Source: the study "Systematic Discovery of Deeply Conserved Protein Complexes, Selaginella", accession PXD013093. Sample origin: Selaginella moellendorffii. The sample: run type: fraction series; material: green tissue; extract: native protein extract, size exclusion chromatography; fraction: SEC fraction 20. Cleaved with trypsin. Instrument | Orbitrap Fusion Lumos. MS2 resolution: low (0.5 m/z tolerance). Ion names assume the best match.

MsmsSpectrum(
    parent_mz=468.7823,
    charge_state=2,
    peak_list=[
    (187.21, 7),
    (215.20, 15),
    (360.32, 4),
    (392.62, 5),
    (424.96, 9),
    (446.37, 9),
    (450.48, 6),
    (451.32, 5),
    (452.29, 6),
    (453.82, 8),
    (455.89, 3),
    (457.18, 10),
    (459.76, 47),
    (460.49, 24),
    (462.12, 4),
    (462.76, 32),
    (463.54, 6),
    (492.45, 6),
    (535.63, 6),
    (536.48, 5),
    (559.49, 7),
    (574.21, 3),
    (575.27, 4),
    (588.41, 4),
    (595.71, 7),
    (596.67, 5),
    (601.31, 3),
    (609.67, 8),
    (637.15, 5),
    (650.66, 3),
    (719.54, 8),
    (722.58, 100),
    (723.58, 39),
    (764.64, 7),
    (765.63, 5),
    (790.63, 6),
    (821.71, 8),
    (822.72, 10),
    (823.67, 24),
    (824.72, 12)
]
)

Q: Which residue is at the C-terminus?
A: K = lysine.

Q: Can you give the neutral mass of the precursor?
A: 935.550 Da. Working: subtract the proton mass 1.00728 from the m/z, then multiply by 2.

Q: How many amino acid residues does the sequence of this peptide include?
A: Residue count: 7.

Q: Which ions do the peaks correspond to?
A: y3 +WIK at 446.37; y4 +L at 559.49; y5 +Y at 722.58; y6 +T at 823.67; b2 +IT at 215.20; b6 at 790.63; b3-H2O at 360.32; a2 at 187.21; prec-H2O^2+ at 459.76; y5 isotope at 723.58; y6 isotope at 824.72

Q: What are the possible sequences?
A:
- ITYLWIK [0.99]